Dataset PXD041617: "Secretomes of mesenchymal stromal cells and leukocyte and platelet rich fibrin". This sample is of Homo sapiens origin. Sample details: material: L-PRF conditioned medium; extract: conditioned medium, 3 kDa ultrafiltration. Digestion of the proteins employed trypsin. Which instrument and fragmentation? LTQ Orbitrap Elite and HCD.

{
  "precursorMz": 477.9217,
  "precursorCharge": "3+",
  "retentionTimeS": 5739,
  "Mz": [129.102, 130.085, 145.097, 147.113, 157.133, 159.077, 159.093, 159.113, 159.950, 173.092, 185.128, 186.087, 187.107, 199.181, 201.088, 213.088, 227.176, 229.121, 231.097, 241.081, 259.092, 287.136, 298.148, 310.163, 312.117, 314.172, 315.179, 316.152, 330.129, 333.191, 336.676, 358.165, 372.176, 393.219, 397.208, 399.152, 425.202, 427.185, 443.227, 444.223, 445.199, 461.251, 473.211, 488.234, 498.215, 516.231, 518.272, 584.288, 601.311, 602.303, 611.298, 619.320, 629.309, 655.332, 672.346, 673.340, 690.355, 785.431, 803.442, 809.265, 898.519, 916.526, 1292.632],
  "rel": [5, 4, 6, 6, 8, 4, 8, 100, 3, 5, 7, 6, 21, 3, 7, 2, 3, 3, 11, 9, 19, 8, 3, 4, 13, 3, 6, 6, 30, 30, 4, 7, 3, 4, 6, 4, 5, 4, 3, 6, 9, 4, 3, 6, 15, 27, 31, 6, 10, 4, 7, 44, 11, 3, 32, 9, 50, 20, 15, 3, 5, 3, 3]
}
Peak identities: 147.113 = y1, 333.191 = y2, 461.251 = y3, 518.272 = y4, 619.320 = y5, 310.163 = y5(2+), 690.355 = y6, 803.442 = y7, 916.526 = y8, 187.107 = b2, 316.152 = b3, 516.231 = b5, 629.309 = b6, 129.102 = y1-H2O, 130.085 = y1-NH3, 444.223 = y3-NH3, 601.311 = y5-H2O, 672.346 = y6-H2O, 336.676 = y6-H2O(2+), 785.431 = y7-H2O, 393.219 = y7-H2O(2+), 898.519 = y8-H2O, 427.185 = b4-H2O, 498.215 = b5-H2O, 611.298 = b6-H2O, 159.113 = a2, 488.234 = a5, 145.097 = int. AT-CO, 157.133 = int. AL-CO, 159.077 = int. TG, 173.092 = int. AT, 185.128 = int. AL, 186.087 = int. GQ, 199.181 = int. LL-CO, 201.088 = int. EA, 227.176 = int. LL, 231.097 = int. EE-CO, 241.081 = int. EE-H2O, 259.092 = int. EE, 287.136 = int. TGQ, 312.117 = int. EEA-H2O, 314.172 = int. EAL, 330.129 = int. EEA, 473.211 = int. TGQW, 159.093 = W immonium
Candidate: SVEEALLATGQWK [99%]
Modifications: none; Molecular formula: C64H102N16O21; Monoisotopic mass: 1430.7405 Da; Mass error: +1.9 ppm; Intensity explained: 89%; From protein: Thrombospondin-1 (THBS1, P07996); Measured neutral mass: 1430.743 Da; Order not shown by the fragments: S1-V2, E4-A5